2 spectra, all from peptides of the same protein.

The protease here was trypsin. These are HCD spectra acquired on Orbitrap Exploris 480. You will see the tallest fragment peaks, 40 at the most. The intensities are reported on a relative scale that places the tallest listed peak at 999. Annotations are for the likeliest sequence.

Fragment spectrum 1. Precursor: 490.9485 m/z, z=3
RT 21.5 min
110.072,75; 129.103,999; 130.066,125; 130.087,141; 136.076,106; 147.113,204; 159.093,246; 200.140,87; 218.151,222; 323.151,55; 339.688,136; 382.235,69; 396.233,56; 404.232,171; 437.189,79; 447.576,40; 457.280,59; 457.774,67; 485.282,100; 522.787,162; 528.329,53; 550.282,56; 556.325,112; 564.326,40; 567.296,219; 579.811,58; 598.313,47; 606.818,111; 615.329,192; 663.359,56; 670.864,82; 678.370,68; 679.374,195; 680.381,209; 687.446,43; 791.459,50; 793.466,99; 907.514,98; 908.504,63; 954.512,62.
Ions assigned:
y1+: 147.113
y2+: 218.151
y3+: 404.232
y4+: 567.296
y5+: 680.381
y6+: 793.466
y7+: 907.514
y8++: 522.787
y9++: 579.811
y10++: 615.329
y11++: 679.374
b5+: 564.326
b6+: 678.370
b6++: 339.688
b7+: 791.459
b7++: 396.233
y1-H2O+: 129.103
y1-NH3+: 130.087
y2-H2O+: 200.140
y5-NH3+: 663.359
y10-NH3++: 606.818
y11-NH3++: 670.864
int ANH: 323.151
int ANHN: 437.189
Imm-H: 110.072
Imm-Y: 136.076
Imm-W: 159.093
Shortlist:
1) LKANHNLLYWAK: 99%

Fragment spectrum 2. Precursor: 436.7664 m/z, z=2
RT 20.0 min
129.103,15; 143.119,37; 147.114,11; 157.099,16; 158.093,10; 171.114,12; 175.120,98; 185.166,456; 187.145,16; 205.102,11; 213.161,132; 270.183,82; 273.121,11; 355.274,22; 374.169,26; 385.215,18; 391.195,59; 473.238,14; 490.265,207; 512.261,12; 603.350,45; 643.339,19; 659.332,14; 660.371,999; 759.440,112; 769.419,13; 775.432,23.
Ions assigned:
y1+: 175.120
y3+: 391.195
y4+: 490.265
y5+: 603.350
y6+: 660.371
y7+: 759.440
b2+: 213.161
b3+: 270.183
y1-NH3+: 158.093
y2-NH3+: 273.121
y3-NH3+: 374.169
y4-NH3+: 473.238
y6-NH3+: 643.339
a2+: 185.166
int VG-CO: 129.103
int GI-CO: 143.119
int VG: 157.099
int GI: 171.114
Shortlist:
1) LVGIVTDR: 99%

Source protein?
CBS domain-containing protein (C3Y92_01935, A0A4P6HHV2, Solidesulfovibrio carbinolicus).

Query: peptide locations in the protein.
LVGIVTDR (44-51), LKANHNLLYWAK (206-217).

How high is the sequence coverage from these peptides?
Residues covered: 20; residues in the protein: 220; coverage: 9%.